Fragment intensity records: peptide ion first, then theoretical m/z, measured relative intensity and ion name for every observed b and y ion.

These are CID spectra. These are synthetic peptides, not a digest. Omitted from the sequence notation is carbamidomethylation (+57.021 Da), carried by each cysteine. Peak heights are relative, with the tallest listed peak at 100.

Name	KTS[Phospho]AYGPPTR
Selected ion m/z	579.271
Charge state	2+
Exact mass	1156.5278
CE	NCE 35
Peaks
175.119  4 <y1>
230.150  17 <b2>
264.150  5 <y5 2+>
276.167  4 <y2>
345.682  1 <y6 2+>
373.219  7 <y3>
381.201  2 <y7 2+>
397.148  4 <b3>
441.691  3 <b8 2+>
464.700  2 <y8 2+>
468.185  5 <b4>
470.272  81 <y4>
492.215  6 <b9 2+>
515.224  33 <y9 2+>
527.294  100 <y5>
631.249  27 <b5>
688.270  25 <b6>
690.357  59 <y6>
761.394  84 <y7>
785.323  2 <b7>
882.376  1 <b8>
928.392  29 <y8>
983.423  4 <b9>
1029.440  20 <y9>

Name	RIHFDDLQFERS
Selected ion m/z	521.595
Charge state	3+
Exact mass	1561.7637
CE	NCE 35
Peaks
204.129  2 <b3 2+>
262.151  4 <y2>
269.635  1 <y4 2+>
270.192  2 <b2>
277.664  3 <b4 2+>
333.664  3 <y5 2+>
335.177  13 <b5 2+>
390.206  3 <y6 2+>
391.194  12 <y3>
392.690  30 <b6 2+>
407.251  12 <b3>
447.719  4 <y7 2+>
449.233  24 <b7 2+>
505.233  3 <y8 2+>
513.262  100 <b8 2+>
538.262  37 <y4>
554.320  2 <b4>
578.767  3 <y9 2+>
586.796  4 <b9 2+>
647.297  3 <y10 2+>
651.317  4 <b10 2+>
666.321  27 <y5>
669.347  3 <b5>
703.839  2 <y11 2+>
729.368  14 <b11 2+>
779.405  4 <y6>
784.374  10 <b6>
894.432  4 <y7>
897.458  9 <b7>
1009.458  1 <y8>
1025.516  1 <b8>

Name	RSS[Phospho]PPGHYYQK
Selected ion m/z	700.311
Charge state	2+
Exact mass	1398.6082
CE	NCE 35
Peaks
244.140  10 <b2>
275.171  9 <y2>
398.193  2 <y6 2+>
400.166  4 <b7 2+>
411.139  5 <b3>
438.235  21 <y3>
446.719  3 <y7 2+>
481.698  15 <b8 2+>
495.246  3 <y8 2+>
508.192  4 <b4>
563.229  23 <b9 2+>
578.745  100 <y9 2+>
601.298  31 <y4>
605.244  3 <b5>
622.261  7 <y10 2+>
627.259  69 <b10 2+>
662.266  19 <b6>
738.357  13 <y5>
795.378  7 <y6>
799.325  21 <b7>
892.431  11 <y7>
962.388  20 <b8>
989.484  91 <y8>
1125.451  19 <b9>
1156.482  4 <y9>
1253.510  9 <b10>

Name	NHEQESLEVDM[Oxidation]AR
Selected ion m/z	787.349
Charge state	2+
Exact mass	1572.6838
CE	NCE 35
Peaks
246.156  2 <y2>
252.109  39 <b2>
363.146  15 <b6 2+>
381.152  36 <b3>
393.191  32 <y3>
508.218  40 <y4>
509.210  24 <b4>
607.287  47 <y5>
638.253  37 <b5>
661.798  1 <y11 2+>
725.285  14 <b6>
730.328  72 <y12 2+>
736.329  70 <y6>
838.369  20 <b7>
849.413  35 <y7>
936.445  97 <y8>
967.412  35 <b8>
1065.488  65 <y9>
1066.480  55 <b9>
1181.507  30 <b10>
1193.547  86 <y10>
1322.589  100 <y11>
1328.542  3 <b11>
1399.579  5 <b12>